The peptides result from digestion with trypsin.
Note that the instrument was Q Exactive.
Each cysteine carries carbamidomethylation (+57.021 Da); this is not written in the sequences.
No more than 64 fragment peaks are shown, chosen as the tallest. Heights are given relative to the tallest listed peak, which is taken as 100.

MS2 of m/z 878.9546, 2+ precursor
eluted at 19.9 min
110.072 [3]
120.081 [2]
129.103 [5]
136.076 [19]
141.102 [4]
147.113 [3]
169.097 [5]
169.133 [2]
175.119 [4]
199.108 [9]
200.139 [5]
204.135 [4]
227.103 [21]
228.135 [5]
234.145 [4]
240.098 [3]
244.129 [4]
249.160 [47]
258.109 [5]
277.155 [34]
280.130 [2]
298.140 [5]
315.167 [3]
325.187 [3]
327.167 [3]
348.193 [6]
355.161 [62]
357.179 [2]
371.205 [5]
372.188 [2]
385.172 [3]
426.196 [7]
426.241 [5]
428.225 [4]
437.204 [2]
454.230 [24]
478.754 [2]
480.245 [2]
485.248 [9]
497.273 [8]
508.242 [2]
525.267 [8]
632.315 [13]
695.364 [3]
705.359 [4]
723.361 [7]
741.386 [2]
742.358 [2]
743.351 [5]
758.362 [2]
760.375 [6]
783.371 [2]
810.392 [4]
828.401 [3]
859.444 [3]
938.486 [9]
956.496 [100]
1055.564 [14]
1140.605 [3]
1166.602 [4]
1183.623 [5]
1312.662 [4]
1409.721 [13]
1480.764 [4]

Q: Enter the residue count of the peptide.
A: Its length is 16 residues.

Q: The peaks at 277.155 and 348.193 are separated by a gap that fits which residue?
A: The match is alanine (A): gap 71.038, residue mass 71.037.

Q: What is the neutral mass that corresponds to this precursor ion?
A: (m/z − 1.00728) × 2 = 1755.895 Da.

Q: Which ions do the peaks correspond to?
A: y9 (956.50), internal-PEQ (355.16), a2 (249.16), b2 (277.16), internal-PEQV (454.23), internal-PE (227.10), imm(Y) (136.08), y10 (1055.56), y6 (632.32), y13 (1409.72), y9-H2O (938.49), y5 (485.25), internal-PE-CO (199.11), internal-APEQ (426.20), y7 (760.38), b3 (348.19), internal-EQ (258.11), internal-AP (169.10), internal-QV (228.14), internal-APE (298.14), y1-H2O (129.10), internal-QV-CO (200.14), y7-NH3 (743.35), y11 (1183.62), y3 (371.21), y13²⁺ (705.36), y2 (234.15), y11-NH3 (1166.60), y4 (428.23), y14 (1480.76), y12 (1312.66), internal-AP-CO (141.10), imm(H) (110.07), y8 (859.44), y1 (147.11), internal-QVP (325.19), internal-EQ-H2O (240.10), y7-H2O (742.36), internal-EQV (357.18), imm(F) (120.08), internal-APE-H2O (280.13), y9²⁺ (478.75)

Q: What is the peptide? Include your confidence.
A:
1. YIAPEQVPVQFGGHSK, probability 99%

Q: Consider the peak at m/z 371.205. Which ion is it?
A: m/z 371.205: y3, the last 3 residues (HSK), charge 1+.

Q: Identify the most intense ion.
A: Assignment for m/z 956.496: y9, i.e. the last 9 residues (PVQFGGHSK), charge 1+.

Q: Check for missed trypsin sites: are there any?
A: No site was missed.

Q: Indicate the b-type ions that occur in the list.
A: b2 and b3.